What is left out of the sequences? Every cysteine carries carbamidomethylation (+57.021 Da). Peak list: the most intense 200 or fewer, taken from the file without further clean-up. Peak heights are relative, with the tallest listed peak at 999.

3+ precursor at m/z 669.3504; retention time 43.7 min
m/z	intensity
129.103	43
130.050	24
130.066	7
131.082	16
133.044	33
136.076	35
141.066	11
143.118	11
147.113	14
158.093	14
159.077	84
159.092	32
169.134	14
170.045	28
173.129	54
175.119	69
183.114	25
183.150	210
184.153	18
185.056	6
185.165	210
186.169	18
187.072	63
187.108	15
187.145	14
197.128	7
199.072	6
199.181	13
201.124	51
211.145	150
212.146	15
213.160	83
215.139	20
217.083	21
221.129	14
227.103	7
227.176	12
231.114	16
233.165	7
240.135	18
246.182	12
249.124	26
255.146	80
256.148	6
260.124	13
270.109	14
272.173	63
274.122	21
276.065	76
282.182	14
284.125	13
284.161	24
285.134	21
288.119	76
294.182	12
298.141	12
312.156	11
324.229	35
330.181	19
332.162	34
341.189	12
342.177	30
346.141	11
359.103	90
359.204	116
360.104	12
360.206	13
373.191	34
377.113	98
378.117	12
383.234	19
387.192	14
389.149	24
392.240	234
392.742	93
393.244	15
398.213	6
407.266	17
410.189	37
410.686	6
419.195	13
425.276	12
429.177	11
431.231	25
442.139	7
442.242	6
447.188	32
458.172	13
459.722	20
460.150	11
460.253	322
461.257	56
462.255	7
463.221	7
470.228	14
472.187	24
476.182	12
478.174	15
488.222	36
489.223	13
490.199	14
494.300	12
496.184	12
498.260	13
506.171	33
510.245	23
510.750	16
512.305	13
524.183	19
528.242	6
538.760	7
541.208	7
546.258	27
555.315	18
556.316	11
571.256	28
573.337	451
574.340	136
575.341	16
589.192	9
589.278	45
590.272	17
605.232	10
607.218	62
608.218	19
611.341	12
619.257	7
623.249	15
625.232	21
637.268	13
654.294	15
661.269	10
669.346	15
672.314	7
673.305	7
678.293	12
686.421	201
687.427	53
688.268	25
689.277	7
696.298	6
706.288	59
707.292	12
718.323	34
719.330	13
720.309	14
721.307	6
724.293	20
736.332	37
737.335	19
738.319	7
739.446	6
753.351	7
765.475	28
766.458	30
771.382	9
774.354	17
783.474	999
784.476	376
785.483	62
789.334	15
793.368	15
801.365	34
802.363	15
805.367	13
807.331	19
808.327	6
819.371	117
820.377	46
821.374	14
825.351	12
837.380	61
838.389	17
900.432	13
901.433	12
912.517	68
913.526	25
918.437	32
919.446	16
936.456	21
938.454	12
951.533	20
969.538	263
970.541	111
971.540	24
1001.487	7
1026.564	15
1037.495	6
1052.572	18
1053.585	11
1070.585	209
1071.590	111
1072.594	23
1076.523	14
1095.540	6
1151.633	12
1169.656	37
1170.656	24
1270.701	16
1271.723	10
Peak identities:
- 175.119: y1 +R
- 272.173: y2 +P
- 359.204: y3 +S
- 460.253: y4 +T
- 573.337: y5 +L
- 686.421: y6 +L
- 783.474: y7 +P
- 392.240: y7++
- 912.517: y8 +E
- 969.538: y9 +G
- 1070.585: y10 +T
- 1169.656: y11 +V
- 1270.701: y12 +T
- 213.160: b2 +VI
- 373.191: b3 +C
- 488.222: b4 +D
- 736.332: b6 +TF
- 837.380: b7 +T
- 936.456: b8 +V
- 1037.495: b9 +T
- 158.093: y1-NH3
- 255.146: y2-NH3
- 342.177: y3-NH3
- 442.242: y4-H2O
- 383.234: y7-H2O++
- 951.533: y9-H2O
- 1052.572: y10-H2O
- 571.256: b5-H2O
- 718.323: b6-H2O
- 819.371: b7-H2O
- 918.437: b8-H2O
- 185.165: a2
- 669.346: precursor+++
- 131.082: internal TG-CO
- 141.066: internal TG-H2O
- 159.077: internal TG
- 173.129: internal TV-CO
- 183.114: internal TV-H2O
- 183.150: internal PL-CO
- 187.072: internal GE
- 187.145: internal LT-CO
- 197.128: internal LT-H2O
- 199.072: internal DT-H2O
- 199.181: internal LL-CO
- 201.124: internal TV
- 211.145: internal PL
- 215.139: internal LT
- 217.083: internal DT
- 221.129: internal TF-CO
- 227.103: internal EP
- 227.176: internal LL
- 231.114: internal TF-H2O
- 249.124: internal TF
- 270.109: internal TGE-H2O
- 274.122: internal IC
- 276.065: internal CD
- 284.125: internal GEP
- 288.119: internal TGE
- 324.229: internal PLL
- 359.103: internal CDT-H2O
- 377.113: internal CDT
- 389.149: internal ICD
- 425.276: internal PLLT
- 490.199: internal ICDT
- 524.183: internal CDTF
- 133.044: imm C(cam)
- 184.153: internal PL-CO isotope
- 186.169: a2 isotope
- 212.146: internal PL isotope
- 256.148: y2-NH3 isotope
- 360.104: internal CDT-H2O isotope
- 360.206: y3 isotope
- 378.117: internal CDT isotope
- 392.742: y7++ isotope
- 393.244: y7++ 2nd isotope
- 461.257: y4 isotope
- 489.223: b4 isotope
- 574.340: y5 isotope
- 575.341: y5 2nd isotope
- 687.427: y6 isotope
- 719.330: b6-H2O isotope
- 737.335: b6 isotope
- 784.476: y7 isotope
- 785.483: y7 2nd isotope
- 820.377: b7-H2O isotope
- 821.374: b7-H2O 2nd isotope
- 838.389: b7 isotope
- 913.526: y8 isotope
- 919.446: b8-H2O isotope
- 970.541: y9 isotope
- 971.540: y9 2nd isotope
- 1071.590: y10 isotope
- 1072.594: y10 2nd isotope
- 1170.656: y11 isotope
Best match: VICDTFTVTGEPLLTSPR
ID confidence: almost certain
Alternatives: none in contention
Protein's organism: Homo sapiens | Observed mass: 2005.029 Da | Order taken from the database: V1-I2, T5-F6

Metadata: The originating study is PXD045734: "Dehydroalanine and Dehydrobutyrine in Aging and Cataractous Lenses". Species of origin: Homo sapiens. Conditions of this sample: material: lens fiber cells; extract: urea-insoluble fraction; lens region: outer nucleus. The digest was prepared with trypsin. The instrument was Q Exactive, and the fragmentation method was HCD.